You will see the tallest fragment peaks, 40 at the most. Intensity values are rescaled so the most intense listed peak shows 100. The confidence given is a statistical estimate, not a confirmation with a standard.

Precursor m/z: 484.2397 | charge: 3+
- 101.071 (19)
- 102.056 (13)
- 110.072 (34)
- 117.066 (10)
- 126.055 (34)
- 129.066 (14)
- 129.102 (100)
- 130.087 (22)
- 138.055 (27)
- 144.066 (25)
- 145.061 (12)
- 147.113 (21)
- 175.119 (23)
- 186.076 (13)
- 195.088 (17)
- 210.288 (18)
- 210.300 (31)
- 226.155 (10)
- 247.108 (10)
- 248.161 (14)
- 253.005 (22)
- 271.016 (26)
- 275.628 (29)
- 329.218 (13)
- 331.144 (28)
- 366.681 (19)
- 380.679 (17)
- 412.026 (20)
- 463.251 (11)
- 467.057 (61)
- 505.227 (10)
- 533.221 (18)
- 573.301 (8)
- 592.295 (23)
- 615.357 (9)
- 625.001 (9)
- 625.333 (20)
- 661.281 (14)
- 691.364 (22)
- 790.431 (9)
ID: SGGHGHQVVENTTK
Confidence: 0.99
Mods: none
Calculated mass: 1449.6961 Da
Precursor error: +0.8 ppm
Share of listed intensity explained: 47%
Bond coverage: 8 of 13
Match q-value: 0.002
Peptide ends: one end was not made by the enzyme
Stretches of unproven order: S1-G2, G3-H6, N11-T12
Fragment annotation: imm Q 101.071 | imm E 102.056 | imm H 110.072 | a2 117.066 | y1-H2O 129.102 | y1-NH3 130.087 | b2 145.061 | y1 147.113 | y2 248.161 | b7++ 331.144 | b8++ 380.679 | y4 463.251 | a6 505.227 | b6 533.221 | y5 592.295 | b7 661.281 | y6 691.364 | y7 790.431

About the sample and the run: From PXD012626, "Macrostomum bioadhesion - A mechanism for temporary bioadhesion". The sample is from Macrostomum lignano. The sample: strain: DV1. Proteins were digested with trypsin. How were the spectra acquired? On Q Exactive, using HCD.